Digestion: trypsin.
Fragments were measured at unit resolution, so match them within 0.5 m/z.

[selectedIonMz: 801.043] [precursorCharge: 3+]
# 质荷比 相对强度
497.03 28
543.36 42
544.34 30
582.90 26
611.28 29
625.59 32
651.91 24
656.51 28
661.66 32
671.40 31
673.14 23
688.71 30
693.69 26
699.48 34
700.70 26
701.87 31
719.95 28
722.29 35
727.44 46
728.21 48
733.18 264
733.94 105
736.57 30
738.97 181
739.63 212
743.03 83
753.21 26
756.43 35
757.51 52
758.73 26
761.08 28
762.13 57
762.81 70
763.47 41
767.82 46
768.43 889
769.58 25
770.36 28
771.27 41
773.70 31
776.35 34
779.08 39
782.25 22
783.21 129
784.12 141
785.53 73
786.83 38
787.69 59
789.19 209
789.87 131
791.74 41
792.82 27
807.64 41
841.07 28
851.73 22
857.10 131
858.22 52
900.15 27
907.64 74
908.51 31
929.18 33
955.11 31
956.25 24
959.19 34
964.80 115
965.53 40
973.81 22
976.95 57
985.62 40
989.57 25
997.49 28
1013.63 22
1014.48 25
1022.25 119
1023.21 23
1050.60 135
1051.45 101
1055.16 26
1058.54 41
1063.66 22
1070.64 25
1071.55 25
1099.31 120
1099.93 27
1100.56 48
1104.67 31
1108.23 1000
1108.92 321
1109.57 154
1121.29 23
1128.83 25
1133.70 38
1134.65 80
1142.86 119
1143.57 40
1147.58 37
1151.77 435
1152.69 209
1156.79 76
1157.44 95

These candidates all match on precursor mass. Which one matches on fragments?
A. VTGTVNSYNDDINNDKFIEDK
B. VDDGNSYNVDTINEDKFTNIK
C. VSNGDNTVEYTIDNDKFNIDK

Candidate C. The matched b and y ions number 8 for A, 9 for B and 16 for C.

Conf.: firm
Matched peaks: 1108.92 y9 | 964.80 y16^2 | 1108.23 y19^2 | 1151.77 y20^2 | 768.43 y20^3